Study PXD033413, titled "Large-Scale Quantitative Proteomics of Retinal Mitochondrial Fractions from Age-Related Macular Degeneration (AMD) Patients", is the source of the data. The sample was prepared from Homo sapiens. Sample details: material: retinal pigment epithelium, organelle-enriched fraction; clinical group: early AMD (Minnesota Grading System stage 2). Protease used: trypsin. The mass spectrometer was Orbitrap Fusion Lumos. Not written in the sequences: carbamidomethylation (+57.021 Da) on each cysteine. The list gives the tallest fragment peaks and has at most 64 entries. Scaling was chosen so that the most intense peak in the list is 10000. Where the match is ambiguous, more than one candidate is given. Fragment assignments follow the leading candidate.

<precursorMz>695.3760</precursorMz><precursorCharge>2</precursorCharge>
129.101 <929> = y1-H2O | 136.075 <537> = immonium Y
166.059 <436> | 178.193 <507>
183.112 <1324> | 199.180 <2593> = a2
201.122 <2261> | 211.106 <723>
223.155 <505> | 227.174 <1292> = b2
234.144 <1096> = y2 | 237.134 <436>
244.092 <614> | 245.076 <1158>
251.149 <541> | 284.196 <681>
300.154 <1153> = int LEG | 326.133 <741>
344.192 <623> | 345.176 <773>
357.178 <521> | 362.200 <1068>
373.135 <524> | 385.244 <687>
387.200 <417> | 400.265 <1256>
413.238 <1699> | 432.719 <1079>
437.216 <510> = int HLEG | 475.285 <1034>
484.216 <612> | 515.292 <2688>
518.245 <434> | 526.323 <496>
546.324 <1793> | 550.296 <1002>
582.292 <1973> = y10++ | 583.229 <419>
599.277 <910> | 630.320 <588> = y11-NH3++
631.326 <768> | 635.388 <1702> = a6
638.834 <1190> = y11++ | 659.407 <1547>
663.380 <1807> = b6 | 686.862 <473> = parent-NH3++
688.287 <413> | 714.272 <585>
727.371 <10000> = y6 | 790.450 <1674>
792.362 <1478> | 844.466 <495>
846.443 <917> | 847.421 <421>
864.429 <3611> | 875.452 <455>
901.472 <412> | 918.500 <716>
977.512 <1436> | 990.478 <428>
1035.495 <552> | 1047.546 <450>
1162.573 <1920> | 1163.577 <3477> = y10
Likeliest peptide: IIHLEGSYRSSK
Assignment confidence: likely
Neutral mass: 1388.737 Da
Probably mixed in: EVDEQMLAIQSK [z=2] - y3 362.200, y4 475.285, y5 546.324, y6 659.407, y7 790.450, y8 918.500, y9 1047.546, y10 1162.573